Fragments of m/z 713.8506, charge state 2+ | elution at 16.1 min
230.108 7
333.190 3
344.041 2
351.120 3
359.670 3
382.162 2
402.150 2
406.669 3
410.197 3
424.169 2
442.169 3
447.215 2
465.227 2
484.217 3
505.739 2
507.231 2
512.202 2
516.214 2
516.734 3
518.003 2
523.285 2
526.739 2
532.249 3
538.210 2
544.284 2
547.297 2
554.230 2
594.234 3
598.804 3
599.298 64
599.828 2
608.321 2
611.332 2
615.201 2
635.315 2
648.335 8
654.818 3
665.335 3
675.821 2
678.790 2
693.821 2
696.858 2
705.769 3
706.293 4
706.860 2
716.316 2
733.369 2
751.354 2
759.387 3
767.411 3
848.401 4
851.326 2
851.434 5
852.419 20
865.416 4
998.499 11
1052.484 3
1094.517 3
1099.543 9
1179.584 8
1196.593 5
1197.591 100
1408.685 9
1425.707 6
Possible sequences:
1) TQPTFGFTVN(+0.98)WK (0.70)
Precursor neutral mass: 1425.687 Da
Peaks accounted for: y2 333.190, y4 547.297, y5 648.335, y7 852.419, y10 1197.591, y10++ 599.298, b10 1094.517, y10-H2O 1179.584, y11-NH3++ 654.818, b4-H2O 410.197

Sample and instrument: Material from Homo sapiens was analysed. The peptides come from proteins digested with trypsin. MS2 spectra: CID, acquired on timsTOF Pro.